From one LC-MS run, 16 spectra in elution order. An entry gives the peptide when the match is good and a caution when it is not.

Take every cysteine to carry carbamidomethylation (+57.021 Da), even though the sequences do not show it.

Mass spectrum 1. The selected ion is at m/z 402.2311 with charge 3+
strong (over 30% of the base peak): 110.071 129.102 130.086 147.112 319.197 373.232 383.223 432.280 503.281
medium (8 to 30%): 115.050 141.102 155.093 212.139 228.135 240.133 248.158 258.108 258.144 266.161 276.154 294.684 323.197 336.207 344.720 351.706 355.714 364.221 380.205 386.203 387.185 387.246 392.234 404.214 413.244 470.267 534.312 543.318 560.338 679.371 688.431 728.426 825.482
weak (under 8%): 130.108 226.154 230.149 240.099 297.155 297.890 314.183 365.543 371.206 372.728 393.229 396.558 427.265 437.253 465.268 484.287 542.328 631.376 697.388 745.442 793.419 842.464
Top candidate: HK[+114.0429]PPKVQEK - 99%
Monoisotopic mass: 1203.6724 Da
Mass error: -0.8 ppm
Order not fixed by the main ion series: none
Labelled peaks:
| m/z | ion |
|---|---|
| 110.071 | imm(H) |
| 129.102 | y1-H2O |
| 130.086 | y1-NH3 |
| 147.112 | y1 |
| 258.144 | y2-H2O |
| 276.154 | y2 |
| 351.706 | b5++ |
| 355.714 | y6-H2O++ |
| 380.205 | b2 |
| 386.203 | y3-H2O |
| 387.185 | y3-NH3 |
| 392.234 | b6-H2O++ |
| 396.558 | p-NH3+++ |
| 404.214 | y3 |
| 413.244 | y7++ |
| 465.268 | b7++ |
| 503.281 | y4 |
| 534.312 | y8++ |
| 631.376 | y5 |
| 679.371 | int(PPKVQE) |
| 728.426 | y6 |
| 825.482 | y7 |

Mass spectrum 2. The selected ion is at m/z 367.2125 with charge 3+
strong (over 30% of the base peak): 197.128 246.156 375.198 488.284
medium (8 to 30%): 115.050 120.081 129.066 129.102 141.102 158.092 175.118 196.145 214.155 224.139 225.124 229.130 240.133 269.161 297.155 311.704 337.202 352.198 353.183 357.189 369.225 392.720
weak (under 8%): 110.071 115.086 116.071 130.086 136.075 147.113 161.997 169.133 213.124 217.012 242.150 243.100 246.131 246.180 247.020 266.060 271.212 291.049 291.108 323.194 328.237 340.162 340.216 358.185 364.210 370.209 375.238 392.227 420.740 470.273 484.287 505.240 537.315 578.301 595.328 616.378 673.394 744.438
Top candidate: QIQK[+114.0429]LEAR - 50% / QLQK[+114.0429]LEAR - 50%
These differ only by I and L, which have the same mass.
Labelled peaks (first sequence):
| m/z | ion |
|---|---|
| 158.092 | y1-NH3 |
| 175.118 | y1 |
| 214.155 | a2 |
| 224.139 | b2-H2O |
| 225.124 | b2-NH3 |
| 229.130 | y2-NH3 |
| 242.150 | b2 |
| 246.156 | y2 |
| 352.198 | b3-H2O |
| 353.183 | b3-NH3 |
| 357.189 | y3-H2O |
| 370.209 | b3 |
| 375.198 | y3 |
| 420.740 | y6-H2O++ |
| 470.273 | y4-H2O |
| 484.287 | int(IQK[+114.0429]) |
| 488.284 | y4 |

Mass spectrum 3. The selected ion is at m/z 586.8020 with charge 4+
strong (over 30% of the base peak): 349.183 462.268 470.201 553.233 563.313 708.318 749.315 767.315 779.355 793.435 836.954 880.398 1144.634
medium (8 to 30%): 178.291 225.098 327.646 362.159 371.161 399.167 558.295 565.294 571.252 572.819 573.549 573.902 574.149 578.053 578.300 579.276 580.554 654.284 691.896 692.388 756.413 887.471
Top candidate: HSSSATTSGQQKPLEK[+114.0429]TISSR - 99%
Monoisotopic mass: 2343.1779 Da
Mass error: +0.4 ppm
Order not fixed by the main ion series: H1-S2, G9-K12, P13-K16, S19-R21
Labelled peaks:
| m/z | ion |
|---|---|
| 225.098 | b2 |
| 327.646 | b7-H2O++ |
| 349.183 | y3 |
| 371.161 | b8-H2O++ |
| 399.167 | b4 |
| 462.268 | y4 |
| 470.201 | b5 |
| 553.233 | b6-H2O |
| 558.295 | y14+++ |
| 563.313 | y5 |
| 571.252 | b6 |
| 572.819 | y9++ |
| 654.284 | b7-H2O |
| 691.896 | y11-H2O++ |
| 692.388 | y11-NH3++ |
| 756.413 | y12-NH3++ |
| 793.435 | y13++ |
| 836.954 | y14++ |
| 887.471 | y15++ |
| 1144.634 | y9 |

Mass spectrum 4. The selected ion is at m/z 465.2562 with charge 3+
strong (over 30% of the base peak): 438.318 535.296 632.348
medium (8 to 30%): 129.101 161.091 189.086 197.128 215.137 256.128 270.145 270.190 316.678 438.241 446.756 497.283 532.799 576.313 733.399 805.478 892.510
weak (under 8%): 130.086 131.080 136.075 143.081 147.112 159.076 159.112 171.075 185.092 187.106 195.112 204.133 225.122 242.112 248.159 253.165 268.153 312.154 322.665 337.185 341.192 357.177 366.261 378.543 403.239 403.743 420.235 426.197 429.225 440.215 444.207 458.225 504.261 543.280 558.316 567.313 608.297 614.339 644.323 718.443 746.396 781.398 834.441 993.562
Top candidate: ELSATSSTQKITK - 99%
Monoisotopic mass: 1392.7460 Da
Mass error: +0.5 ppm
Order not fixed by the main ion series: E1-L2, T8-I11
Labelled peaks:
| m/z | ion |
|---|---|
| 129.101 | y1-H2O |
| 130.086 | y1-NH3 |
| 147.112 | y1 |
| 215.137 | a2 |
| 225.122 | b2-H2O |
| 248.159 | y2 |
| 312.154 | b3-H2O |
| 403.239 | y7++ |
| 403.743 | y7++ isotope |
| 438.241 | y8-NH3++ |
| 446.756 | y8++ |
| 497.283 | y9++ |
| 532.799 | y10++ |
| 567.313 | y11-H2O++ |
| 576.313 | y11++ |
| 718.443 | y6 |
| 805.478 | y7 |
| 892.510 | y8 |
| 993.562 | y9 |
Probably co-isolated: TSVSSVTTPPPHGK [z=3] - b2 189.086, y2 204.133, y3 341.192, y5 535.296, y6 632.348, y7 733.399, y8 834.441

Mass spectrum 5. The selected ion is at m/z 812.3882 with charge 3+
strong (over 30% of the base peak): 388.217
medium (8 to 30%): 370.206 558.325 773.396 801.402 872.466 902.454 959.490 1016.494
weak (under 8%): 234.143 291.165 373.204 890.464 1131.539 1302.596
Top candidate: KK[+114.0429]ECLVSSSGNDNTENGLPGSK - 80% / K[+114.0429]KECLVSSSGNDNTENGLPGSK - 20%
Localization is not certain.
Labelled peaks (first sequence):
| m/z | ion |
|---|---|
| 234.143 | y2 |
| 291.165 | y3 |
| 370.206 | y4-H2O |
| 388.217 | y4 |
| 558.325 | y6 |
| 773.396 | b5 |
| 801.402 | y8 |
| 872.466 | b6 |
| 902.454 | y9 |
| 959.490 | b7 |
| 1016.494 | y10 |
| 1131.539 | y11 |
| 1302.596 | y13 |

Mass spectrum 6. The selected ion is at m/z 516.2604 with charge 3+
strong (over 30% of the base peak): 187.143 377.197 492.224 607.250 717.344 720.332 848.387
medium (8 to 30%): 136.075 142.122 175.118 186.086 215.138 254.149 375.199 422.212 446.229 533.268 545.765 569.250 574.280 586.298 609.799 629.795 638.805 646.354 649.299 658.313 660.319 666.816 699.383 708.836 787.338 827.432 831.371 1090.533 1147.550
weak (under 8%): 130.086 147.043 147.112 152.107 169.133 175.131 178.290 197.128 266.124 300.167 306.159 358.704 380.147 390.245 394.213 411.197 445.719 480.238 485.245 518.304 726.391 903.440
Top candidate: LTGQGK[+114.0429]QIDDAMR - 99%
Monoisotopic mass: 1545.7569 Da
Mass error: +1.6 ppm
Order not fixed by the main ion series: G3-Q4
Labelled peaks:
| m/z | ion |
|---|---|
| 175.118 | y1 |
| 186.086 | int(GQ) |
| 187.143 | a2 |
| 197.128 | b2-H2O |
| 215.138 | b2 |
| 254.149 | b3-H2O |
| 300.167 | int(GK[+114.0429]) |
| 306.159 | y2 |
| 377.197 | y3 |
| 485.245 | int(GQGK[+114.0429]) |
| 492.224 | y4 |
| 545.765 | y8++ |
| 574.280 | y9++ |
| 607.250 | y5 |
| 629.795 | y10-NH3++ |
| 658.313 | y11-NH3++ |
| 666.816 | y11++ |
| 699.383 | b6 |
| 708.836 | y12-NH3++ |
| 717.344 | y12++ |
| 720.332 | y6 |
| 827.432 | b7 |
| 831.371 | y7-NH3 |
| 848.387 | y7 |
| 1090.533 | y8 |
| 1147.550 | y9 |

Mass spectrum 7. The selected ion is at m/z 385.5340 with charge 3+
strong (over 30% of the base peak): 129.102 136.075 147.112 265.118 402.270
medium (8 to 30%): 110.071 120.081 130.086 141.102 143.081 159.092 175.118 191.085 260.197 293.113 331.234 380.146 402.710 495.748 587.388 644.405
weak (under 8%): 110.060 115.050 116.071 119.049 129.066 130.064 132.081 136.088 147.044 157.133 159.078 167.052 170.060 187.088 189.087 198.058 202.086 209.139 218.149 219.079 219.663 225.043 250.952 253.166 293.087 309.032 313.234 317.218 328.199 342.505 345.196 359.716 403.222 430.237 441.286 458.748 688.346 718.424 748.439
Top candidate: YESMK[+114.0429]AALK - 99%
Monoisotopic mass: 1153.5801 Da
Mass error: +0.0 ppm
Order not fixed by the main ion series: Y1-E2
Labelled peaks:
| m/z | ion |
|---|---|
| 129.102 | y1-H2O |
| 130.086 | y1-NH3 |
| 136.075 | imm(Y) |
| 143.081 | int(AA) |
| 147.112 | y1 |
| 191.085 | int(SM-CO) |
| 219.079 | int(SM) |
| 260.197 | y2 |
| 265.118 | a2 |
| 293.113 | b2 |
| 331.234 | y3 |
| 380.146 | b3 |
| 402.270 | y4 |
| 644.405 | y5 |

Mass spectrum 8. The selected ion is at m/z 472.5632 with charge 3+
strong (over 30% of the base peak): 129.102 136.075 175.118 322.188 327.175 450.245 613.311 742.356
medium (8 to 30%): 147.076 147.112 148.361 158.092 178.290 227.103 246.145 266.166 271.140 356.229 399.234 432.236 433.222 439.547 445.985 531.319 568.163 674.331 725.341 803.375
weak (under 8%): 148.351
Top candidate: LK[+114.0429]TGCEYQFR - 99%
Monoisotopic mass: 1414.6663 Da
Mass error: +1.0 ppm
Order not fixed by the main ion series: L1-K2, T3-C5
Labelled peaks:
| m/z | ion |
|---|---|
| 136.075 | imm(Y) |
| 158.092 | y1-NH3 |
| 175.118 | y1 |
| 322.188 | y2 |
| 356.229 | b2 |
| 432.236 | y3-H2O |
| 433.222 | y3-NH3 |
| 450.245 | y3 |
| 613.311 | y4 |
| 674.331 | b5 |
| 742.356 | y5 |
| 803.375 | b6 |

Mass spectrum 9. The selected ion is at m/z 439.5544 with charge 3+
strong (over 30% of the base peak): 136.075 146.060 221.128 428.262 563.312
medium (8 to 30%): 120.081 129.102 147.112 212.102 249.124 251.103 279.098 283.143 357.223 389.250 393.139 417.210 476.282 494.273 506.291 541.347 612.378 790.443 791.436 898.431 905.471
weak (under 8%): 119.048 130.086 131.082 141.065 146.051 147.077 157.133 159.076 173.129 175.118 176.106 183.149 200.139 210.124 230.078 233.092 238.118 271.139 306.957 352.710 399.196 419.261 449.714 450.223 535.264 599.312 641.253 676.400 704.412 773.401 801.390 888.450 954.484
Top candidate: TFYDNLSSK[+114.0429]K - 99%
Monoisotopic mass: 1315.6408 Da
Mass error: +0.4 ppm
Order not fixed by the main ion series: T1-F2
Labelled peaks:
| m/z | ion |
|---|---|
| 120.081 | imm(F) |
| 129.102 | y1-H2O |
| 130.086 | y1-NH3 |
| 136.075 | imm(Y) |
| 147.112 | y1 |
| 221.128 | a2 |
| 230.078 | int(DN) |
| 249.124 | b2 |
| 251.103 | int(YD-CO) |
| 279.098 | int(YD) |
| 389.250 | y2 |
| 393.139 | int(YDN) |
| 399.196 | int(SSK[+114.0429]-H2O) |
| 417.210 | int(SSK[+114.0429]) |
| 476.282 | y3 |
| 563.312 | y4 |
| 641.253 | b5 |
| 676.400 | y5 |
| 773.401 | y6-NH3 |
| 790.443 | y6 |
| 888.450 | y7-NH3 |
| 905.471 | y7 |

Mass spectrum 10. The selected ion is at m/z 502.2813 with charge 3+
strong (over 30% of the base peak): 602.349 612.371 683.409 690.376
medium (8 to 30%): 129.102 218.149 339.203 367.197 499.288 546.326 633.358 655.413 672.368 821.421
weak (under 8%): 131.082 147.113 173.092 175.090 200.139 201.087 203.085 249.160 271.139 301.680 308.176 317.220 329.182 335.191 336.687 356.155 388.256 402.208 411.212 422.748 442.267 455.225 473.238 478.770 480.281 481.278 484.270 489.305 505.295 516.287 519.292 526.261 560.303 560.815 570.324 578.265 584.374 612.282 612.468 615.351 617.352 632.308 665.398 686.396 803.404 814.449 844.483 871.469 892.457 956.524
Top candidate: KAEIGIAMGSGTAVAK at M+1 - 90%
Monoisotopic mass: 1502.8127 Da
Order not fixed by the main ion series: K1-A2
Labelled peaks:
| m/z | ion |
|---|---|
| 129.102 | y1-H2O |
| 147.113 | y1 |
| 173.092 | int(TA) |
| 175.090 | int(AM-CO) |
| 200.139 | b2 |
| 201.087 | int(AE) |
| 203.085 | int(AM) |
| 218.149 | y2 |
| 308.176 | y7-H2O++ |
| 317.220 | y3 |
| 329.182 | b3 |
| 336.687 | y8-H2O++ |
| 388.256 | y4 |
| 402.208 | y9-H2O++ |
| 411.212 | y9++ |
| 442.267 | b4 |
| 481.278 | b5-H2O |
| 489.305 | y5 |
| 499.288 | b5 |
| 546.326 | y6 |
| 584.374 | a6 |
| 612.371 | b6 |
| 615.351 | y7-H2O |
| 633.358 | y7 |
| 655.413 | a7 |
| 665.398 | b7-H2O |
| 672.368 | y8-H2O |
| 683.409 | b7 |
| 690.376 | y8 |
| 803.404 | y9-H2O |
| 814.449 | b8 |
| 821.421 | y9 |
| 871.469 | b9 |
| 892.457 | y10 |

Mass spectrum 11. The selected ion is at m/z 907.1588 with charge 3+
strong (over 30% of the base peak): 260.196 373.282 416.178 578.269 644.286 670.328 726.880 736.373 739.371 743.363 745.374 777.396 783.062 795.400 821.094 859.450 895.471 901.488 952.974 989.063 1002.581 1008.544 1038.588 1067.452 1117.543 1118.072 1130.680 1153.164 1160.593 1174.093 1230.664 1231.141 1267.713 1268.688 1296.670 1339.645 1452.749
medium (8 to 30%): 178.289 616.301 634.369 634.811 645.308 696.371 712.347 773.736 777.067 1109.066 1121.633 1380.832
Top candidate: KGDDEVVTSSHLAIHKADGSSVLIIK - 90%
Monoisotopic mass: 2718.4552 Da
Mass error: -0.2 ppm
Order not fixed by the main ion series: K1-D4, E5-V6, T8-H11, A17-V22, I25-K26
Labelled peaks:
| m/z | ion |
|---|---|
| 260.196 | y2 |
| 373.282 | y3 |
| 416.178 | b4 |
| 578.269 | b11++ |
| 634.369 | y12++ |
| 634.811 | b12++ |
| 644.286 | b6 |
| 670.328 | b13++ |
| 726.880 | b14++ |
| 743.363 | b7 |
| 795.400 | b15++ |
| 859.450 | b16++ |
| 901.488 | p-NH3+++ |
| 989.063 | y19++ |
| 1002.581 | y10 |
| 1038.588 | y20++ |
| 1117.543 | b22++ |
| 1130.680 | y11 |
| 1174.093 | b23++ |
| 1230.664 | b24++ |
| 1267.713 | y12 |
| 1339.645 | b13 |
| 1380.832 | y13 |
| 1452.749 | b14 |

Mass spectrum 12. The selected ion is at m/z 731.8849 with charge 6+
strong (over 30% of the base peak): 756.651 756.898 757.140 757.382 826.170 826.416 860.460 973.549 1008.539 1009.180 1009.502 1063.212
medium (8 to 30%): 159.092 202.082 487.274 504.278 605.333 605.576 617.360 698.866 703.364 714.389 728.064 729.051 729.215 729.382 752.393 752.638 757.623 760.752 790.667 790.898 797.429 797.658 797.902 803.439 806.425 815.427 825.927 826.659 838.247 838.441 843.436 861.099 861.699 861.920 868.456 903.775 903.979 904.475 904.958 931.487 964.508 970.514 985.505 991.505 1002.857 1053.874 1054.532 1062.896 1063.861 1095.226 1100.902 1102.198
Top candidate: SNNFQKPKPAKGKAEAHFSLVHYAGTVDYNIIGWLDKNK - 90%
Monoisotopic mass: 4385.2709 Da
Mass error: -1.2 ppm
Order not fixed by the main ion series: S1-N2, N3-V21, G25-D28, D36-K39
Labelled peaks:
| m/z | ion |
|---|---|
| 159.092 | imm(W) |
| 202.082 | b2 |
| 487.274 | y8++ |
| 504.278 | y4 |
| 617.360 | y5 |
| 729.051 | p-NH3^6 |
| 729.215 | p-NH3^6 isotope |
| 729.382 | p-NH3^6 2nd isotope |
| 760.752 | b21+++ |
| 803.439 | y6 |
| 806.425 | b22+++ |
| 843.436 | y7-NH3 |
| 860.460 | y7 |
| 868.456 | y15++ |
| 903.979 | y16++ |
| 904.475 | y16++ isotope |
| 973.549 | y8 |
| 985.505 | y17++ |
| 1008.539 | b28+++ |
| 1062.896 | b29+++ |
| 1100.902 | b30+++ |

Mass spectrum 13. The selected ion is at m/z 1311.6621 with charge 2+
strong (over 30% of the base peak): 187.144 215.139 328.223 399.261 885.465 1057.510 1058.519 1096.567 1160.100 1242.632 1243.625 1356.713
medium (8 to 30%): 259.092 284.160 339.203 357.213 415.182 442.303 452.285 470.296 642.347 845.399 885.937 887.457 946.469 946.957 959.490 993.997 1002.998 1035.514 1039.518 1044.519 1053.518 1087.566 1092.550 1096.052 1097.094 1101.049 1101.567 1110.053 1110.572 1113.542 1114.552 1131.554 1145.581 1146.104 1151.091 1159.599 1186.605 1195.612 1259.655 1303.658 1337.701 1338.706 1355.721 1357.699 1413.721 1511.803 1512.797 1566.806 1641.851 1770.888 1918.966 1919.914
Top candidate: TLLAAGDKDGDGKIGVEEFSTLVAES - 90%
Monoisotopic mass: 2621.3072 Da
Mass error: +0.9 ppm
Order not fixed by the main ion series: T1-L2, G6-D7, K8-D9, G10-D11, G15-V16, E17-S26
Labelled peaks:
| m/z | ion |
|---|---|
| 187.144 | a2 |
| 215.139 | b2 |
| 259.092 | int(EE) |
| 328.223 | b3 |
| 399.261 | b4 |
| 415.182 | int(GVEE) |
| 442.303 | a5 |
| 452.285 | b5-H2O |
| 470.296 | b5 |
| 642.347 | b7 |
| 885.465 | b9 |
| 993.997 | b20-NH3++ |
| 1039.518 | b11-H2O |
| 1044.519 | b21-NH3++ |
| 1057.510 | b11 |
| 1058.519 | b11 isotope |
| 1101.049 | b22-NH3++ |
| 1114.552 | b12 |
| 1242.632 | b13 |
| 1243.625 | b13 isotope |
| 1337.701 | b14-H2O |
| 1338.706 | b14-NH3 |
| 1355.721 | b14 |
| 1356.713 | b14 isotope |
| 1511.803 | b16 |
| 1512.797 | b16 isotope |

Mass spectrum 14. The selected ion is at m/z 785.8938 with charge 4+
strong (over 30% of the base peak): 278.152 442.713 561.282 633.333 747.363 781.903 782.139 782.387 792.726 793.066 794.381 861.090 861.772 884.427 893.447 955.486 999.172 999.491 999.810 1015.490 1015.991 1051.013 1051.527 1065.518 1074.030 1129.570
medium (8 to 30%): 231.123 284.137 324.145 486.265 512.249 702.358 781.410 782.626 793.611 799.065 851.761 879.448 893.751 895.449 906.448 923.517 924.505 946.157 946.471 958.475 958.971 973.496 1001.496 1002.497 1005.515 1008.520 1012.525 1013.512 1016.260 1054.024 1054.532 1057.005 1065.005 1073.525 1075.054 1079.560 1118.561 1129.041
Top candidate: RESIFCIQYNVRAFMNVKHWPWMK - 90%
Monoisotopic mass: 3139.5459 Da
Mass error: +0.1 ppm
Order not fixed by the main ion series: R1-I4, C6-I7, Y9-M15, P21-W22, M23-K24
Labelled peaks:
| m/z | ion |
|---|---|
| 278.152 | y2 |
| 442.713 | y6++ |
| 486.265 | b4 |
| 561.282 | y4 |
| 633.333 | b5 |
| 747.363 | y5 |
| 884.427 | y6 |
| 906.448 | b7 |
| 958.475 | b15++ |
| 958.971 | b15++ isotope |
| 1012.525 | y7 |
| 1015.490 | b16++ |
| 1015.991 | b16++ isotope |
| 1054.024 | y16++ |
| 1054.532 | y16++ isotope |

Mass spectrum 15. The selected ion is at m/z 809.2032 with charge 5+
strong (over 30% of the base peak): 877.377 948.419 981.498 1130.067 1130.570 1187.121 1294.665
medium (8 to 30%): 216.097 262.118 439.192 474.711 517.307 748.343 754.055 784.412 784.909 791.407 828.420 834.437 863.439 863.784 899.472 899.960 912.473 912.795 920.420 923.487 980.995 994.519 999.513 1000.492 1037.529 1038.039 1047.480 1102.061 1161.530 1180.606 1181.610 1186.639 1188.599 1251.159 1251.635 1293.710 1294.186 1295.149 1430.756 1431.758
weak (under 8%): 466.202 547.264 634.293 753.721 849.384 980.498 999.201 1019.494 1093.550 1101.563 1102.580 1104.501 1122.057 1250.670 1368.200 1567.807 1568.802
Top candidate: FRQDSNEAVGGFFSQIGQLYMVHHLWAYKDLQTR - 99%
Monoisotopic mass: 4040.9744 Da
Mass error: +1.3 ppm
Order not fixed by the main ion series: F1-D4, M21-V22, Y28-D30, L31-R34
Labelled peaks:
| m/z | ion |
|---|---|
| 216.097 | int(SQ) |
| 262.118 | int(GGF) |
| 439.192 | b7++ |
| 466.202 | b8-NH3++ |
| 474.711 | b8++ |
| 517.307 | y4 |
| 547.264 | b4 |
| 634.293 | b5 |
| 748.343 | b6 |
| 753.721 | y18+++ |
| 754.055 | y18+++ isotope |
| 784.412 | y12++ |
| 784.909 | y12++ isotope |
| 791.407 | y19+++ |
| 849.384 | a7 |
| 877.377 | b7 |
| 899.472 | y14++ |
| 920.420 | a8 |
| 923.487 | y7 |
| 948.419 | b8 |
| 980.995 | y15++ |
| 981.498 | y15++ isotope |
| 994.519 | y8 |
| 1019.494 | a9 |
| 1037.529 | y16++ |
| 1038.039 | y16++ isotope |
| 1047.480 | b9 |
| 1101.563 | y17++ |
| 1102.061 | y17++ isotope |
| 1104.501 | b10 |
| 1130.067 | y18++ |
| 1130.570 | y18++ isotope |
| 1161.530 | b11 |
| 1180.606 | y9 |
| 1181.610 | y9 isotope |
| 1186.639 | y19++ |
| 1250.670 | y20++ |
| 1293.710 | y10 |
| 1294.186 | y21++ |
| 1430.756 | y11 |
| 1431.758 | y11 isotope |
| 1567.807 | y12 |
| 1568.802 | y12 isotope |

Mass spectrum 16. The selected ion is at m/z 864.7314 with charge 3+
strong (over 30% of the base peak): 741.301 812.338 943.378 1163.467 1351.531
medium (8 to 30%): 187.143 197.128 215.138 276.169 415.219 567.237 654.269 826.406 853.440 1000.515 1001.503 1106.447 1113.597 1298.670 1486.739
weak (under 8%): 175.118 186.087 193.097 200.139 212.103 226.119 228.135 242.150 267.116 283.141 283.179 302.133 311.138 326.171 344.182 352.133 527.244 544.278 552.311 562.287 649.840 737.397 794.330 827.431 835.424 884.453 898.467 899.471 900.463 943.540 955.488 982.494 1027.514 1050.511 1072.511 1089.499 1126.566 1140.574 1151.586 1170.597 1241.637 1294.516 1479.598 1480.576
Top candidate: LTEAFKYFLQGMGYMASSCMTR - 99%
Monoisotopic mass: 2591.1681 Da
Mass error: +1.6 ppm
Order not fixed by the main ion series: L1-T2, K6-Y7, C19-M20
Labelled peaks:
| m/z | ion |
|---|---|
| 175.118 | y1 |
| 186.087 | int(QG) |
| 187.143 | a2 |
| 197.128 | b2-H2O |
| 215.138 | b2 |
| 242.150 | int(LQ) |
| 276.169 | y2 |
| 302.133 | int(TEA) |
| 311.138 | int(YF) |
| 326.171 | b3-H2O |
| 344.182 | b3 |
| 352.133 | int(MGY) |
| 415.219 | b4 |
| 544.278 | b5-H2O |
| 562.287 | b5 |
| 567.237 | y4 |
| 649.840 | b11++ |
| 654.269 | y5 |
| 741.301 | y6 |
| 794.330 | y7-H2O |
| 812.338 | y7 |
| 835.424 | b7-H2O |
| 853.440 | b7 |
| 943.378 | y8 |
| 982.494 | b8-H2O |
| 1000.515 | b8 |
| 1089.499 | y18++ |
| 1106.447 | y9 |
| 1113.597 | b9 |
| 1163.467 | y10 |
| 1241.637 | b10 |
| 1294.516 | y11 |
| 1298.670 | b11 |
| 1351.531 | y12 |
| 1479.598 | y13 |
| 1486.739 | b13 |

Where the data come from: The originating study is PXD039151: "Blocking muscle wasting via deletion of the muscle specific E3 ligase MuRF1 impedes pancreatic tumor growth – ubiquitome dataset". Species of origin: Mus musculus. The study asks whether the muscle-specific E3 ubiquitin ligase MuRF1 is required for muscle wasting caused by pancreatic cancer. Wild-type and MuRF1 knockout mice received orthotopic KPC pancreatic tumor cells or saline (sham), and tibialis anterior muscles were collected over tumor progression. This dataset covers the ubiquitinome, measured on pooled muscle samples per group. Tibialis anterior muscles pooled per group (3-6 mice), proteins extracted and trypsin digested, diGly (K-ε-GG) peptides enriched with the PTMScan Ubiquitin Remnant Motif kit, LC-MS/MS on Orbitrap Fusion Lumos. The sample: material: tibialis anterior muscle (pooled); extract: diGly (K-ε-GG) ubiquitin remnant peptide enrichment. The digestion used trypsin. Instrument and fragmentation method: Orbitrap Fusion Lumos, HCD.